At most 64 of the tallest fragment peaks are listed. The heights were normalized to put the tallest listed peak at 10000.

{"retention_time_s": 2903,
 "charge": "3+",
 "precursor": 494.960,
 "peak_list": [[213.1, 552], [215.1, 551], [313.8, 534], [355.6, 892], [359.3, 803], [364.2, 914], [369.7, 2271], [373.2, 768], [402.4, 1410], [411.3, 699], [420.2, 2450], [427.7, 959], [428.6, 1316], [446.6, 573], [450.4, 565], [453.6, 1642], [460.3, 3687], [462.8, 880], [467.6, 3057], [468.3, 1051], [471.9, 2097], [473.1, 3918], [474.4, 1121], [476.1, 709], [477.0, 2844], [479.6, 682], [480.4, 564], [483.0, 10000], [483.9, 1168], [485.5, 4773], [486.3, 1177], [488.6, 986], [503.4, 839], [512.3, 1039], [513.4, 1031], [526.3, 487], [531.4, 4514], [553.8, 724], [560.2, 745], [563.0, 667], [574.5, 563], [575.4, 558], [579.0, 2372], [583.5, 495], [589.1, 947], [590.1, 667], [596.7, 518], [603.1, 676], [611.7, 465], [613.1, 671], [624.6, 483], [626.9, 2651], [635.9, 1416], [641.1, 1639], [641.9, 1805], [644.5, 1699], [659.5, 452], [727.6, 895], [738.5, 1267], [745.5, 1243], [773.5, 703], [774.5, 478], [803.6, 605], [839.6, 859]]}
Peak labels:
- y3, 359.3
- y4, 460.3
- y5, 531.4
- y6, 644.5
- y7, 745.5
- y7++, 373.2
- y11++, 635.9
- b6, 738.5
- b6++, 369.7
- b7, 839.6
- b7++, 420.2
- b8++, 477.0
- b10++, 563.0
- b9-H2O++, 503.4
- b4 or b9++, 512.3
Sequences that fit:
1. VIK(+57.02)NPETIATAIR | 65%
2. VIKNPE(+57.02)TIATAIR | 5%
Too few site-determining ions to place the modification firmly.

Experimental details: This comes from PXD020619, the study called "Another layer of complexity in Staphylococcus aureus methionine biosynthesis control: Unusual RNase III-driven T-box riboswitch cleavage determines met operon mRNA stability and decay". The sample was prepared from Staphylococcus aureus subsp. aureus str. Newman. The sample: strain: Newman; material: cells; medium: chemically defined medium without methionine; treatment: methionine addition after methionine deprivation; dose: 10 mM methionine; time: 60 min after methionine addition; method: Orbitrap Elite, label-free. The peptides come from proteins digested with trypsin. MS/MS fragmentation: CID. Fragments were measured at unit resolution, so match them within 0.5 m/z.